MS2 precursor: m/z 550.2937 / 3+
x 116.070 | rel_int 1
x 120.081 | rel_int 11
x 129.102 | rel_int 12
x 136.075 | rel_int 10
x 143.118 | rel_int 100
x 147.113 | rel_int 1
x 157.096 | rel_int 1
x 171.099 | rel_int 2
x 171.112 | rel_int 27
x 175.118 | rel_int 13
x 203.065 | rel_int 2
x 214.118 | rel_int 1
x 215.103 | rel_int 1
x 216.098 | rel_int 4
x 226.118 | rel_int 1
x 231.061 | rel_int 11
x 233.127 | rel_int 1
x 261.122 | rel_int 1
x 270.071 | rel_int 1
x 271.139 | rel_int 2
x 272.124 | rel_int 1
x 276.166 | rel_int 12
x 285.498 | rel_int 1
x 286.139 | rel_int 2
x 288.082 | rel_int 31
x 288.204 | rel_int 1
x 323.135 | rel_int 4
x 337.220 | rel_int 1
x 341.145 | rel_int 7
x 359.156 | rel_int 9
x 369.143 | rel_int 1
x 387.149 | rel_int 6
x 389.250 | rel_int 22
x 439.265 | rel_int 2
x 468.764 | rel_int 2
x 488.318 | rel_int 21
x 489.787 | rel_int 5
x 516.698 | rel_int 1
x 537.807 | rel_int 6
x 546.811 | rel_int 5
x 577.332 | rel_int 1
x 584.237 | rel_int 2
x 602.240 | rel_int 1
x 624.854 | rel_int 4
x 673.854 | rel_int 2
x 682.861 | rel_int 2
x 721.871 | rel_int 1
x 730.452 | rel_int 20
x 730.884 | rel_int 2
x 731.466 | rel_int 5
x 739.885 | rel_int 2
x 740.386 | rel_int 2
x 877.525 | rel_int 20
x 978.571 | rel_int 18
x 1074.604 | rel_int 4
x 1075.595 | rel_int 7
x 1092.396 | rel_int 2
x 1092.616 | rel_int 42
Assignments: 143.12 (a2+), 1092.62 (y8+), 288.08 (internal-DDG), 171.11 (b2+), 389.25 (y3+), 488.32 (y4+), 730.45 (y5+), 877.53 (y6+), 978.57 (y7+), 175.12 (y1+), 129.10 (internal-GV-CO), 276.17 (y2+), 120.08 (immonium F), 231.06 (internal-DD), 1075.60 (y8-NH3+), 537.81 (y8-H2O++), 387.15 (internal-VDDG), 546.81 (y8++), 489.79 (y7++), 216.10 (internal-NT), 1074.60 (y8-H2O+), 624.85 (y10++), 439.27 (y6++), 286.14 (b3+), 673.85 (y11-NH3++), 740.39 (y12++ isotope), 739.89 (y12++), 203.07 (internal-DD-CO), 271.14 (internal-GVN), 215.10 (internal-VD), 272.12 (internal-DGV), 157.10 (internal-GV), 214.12 (internal-VN)
Likeliest peptide: AVDDGVNTFK(gg)VLTR
Estimated confidence: 99%
Formula: C71H117N21O24
Monoisotopic mass: 1647.8580 Da
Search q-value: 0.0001
Observed mass: 1647.859 Da
Order taken from the database: A1-V2, G5-V6

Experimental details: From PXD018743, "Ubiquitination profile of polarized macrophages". The analysed material came from Mus musculus. The sample: material: macrophages; treatment: interleukin-4; extract: K-ε-GG ubiquitin remnant peptide enrichment. The peptides come from proteins digested with trypsin. Fragmentation: HCD; instrument: Q Exactive.